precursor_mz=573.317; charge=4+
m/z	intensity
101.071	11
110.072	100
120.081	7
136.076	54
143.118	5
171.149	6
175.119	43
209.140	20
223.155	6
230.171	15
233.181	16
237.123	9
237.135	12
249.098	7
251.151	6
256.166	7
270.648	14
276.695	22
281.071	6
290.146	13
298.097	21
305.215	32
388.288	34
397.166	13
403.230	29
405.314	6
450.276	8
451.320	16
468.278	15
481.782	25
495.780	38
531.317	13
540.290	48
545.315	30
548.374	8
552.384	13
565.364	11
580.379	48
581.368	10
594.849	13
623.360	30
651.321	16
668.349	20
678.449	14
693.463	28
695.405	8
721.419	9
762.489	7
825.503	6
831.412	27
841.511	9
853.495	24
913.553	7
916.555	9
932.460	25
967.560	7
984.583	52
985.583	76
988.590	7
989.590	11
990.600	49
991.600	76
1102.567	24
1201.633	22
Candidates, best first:
1. K[TMTpro]FIC[Carbamidomethyl]HVVGITYQHIDR - fairly confident, 85%
2. [TMTpro]-KFIC[Carbamidomethyl]HVVGITYQHIDR - doubtful, 10%
Modified residues: a TMTpro tag on K1 and carbamidomethylation on C4
Formula: C98[13C]7H165N27[15N]2O26S
Calculated monoisotopic mass: 2289.2377 Da
Matched intensity: 59%
Cleavages seen: 14 of 15
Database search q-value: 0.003
Source protein: Eukaryotic translation initiation factor 3 subunit K (EIF3K, Q9UBQ5)
Precursor neutral mass: 2289.239 Da
Order not shown by the fragments: K1-F2
Peaks accounted for (top candidate):
101.071 → imm. Q
110.072 → imm. H
120.081 → imm. F
136.076 → imm. Y
175.119 → y(1)
209.140 → internal-HV-CO
223.155 → internal-HI-CO
237.135 → internal-HV
251.151 → internal-HI
256.166 → internal-VVG
270.648 → y(4)++
290.146 → y(2)
298.097 → internal-C[Carbamidomethyl]H
305.215 → whole tag
397.166 → internal-C[Carbamidomethyl]HV
403.230 → y(3)
405.314 → a(1)
495.780 → b(5)++
540.290 → y(4)
545.315 → b(6)++
552.384 → a(2)
580.379 → b(2)
594.849 → b(7)++
623.360 → b(8)++
651.321 → y(5)-NH3
668.349 → y(5)
693.463 → b(3)
721.419 → b(10)-H2O++
825.503 → a(4)
831.412 → y(6)
853.495 → b(4)
932.460 → y(7)
1102.567 → y(9)
1201.633 → y(10)

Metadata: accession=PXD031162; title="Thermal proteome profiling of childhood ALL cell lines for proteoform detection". The sample is from Homo sapiens. Recorded for this sample: material: cells; health: childhood B cell precursor acute lymphoblastic leukemia; extract: soluble protein after heat treatment; fraction: 56. Digestion: trypsin. Acquired on Q Exactive HF with HCD.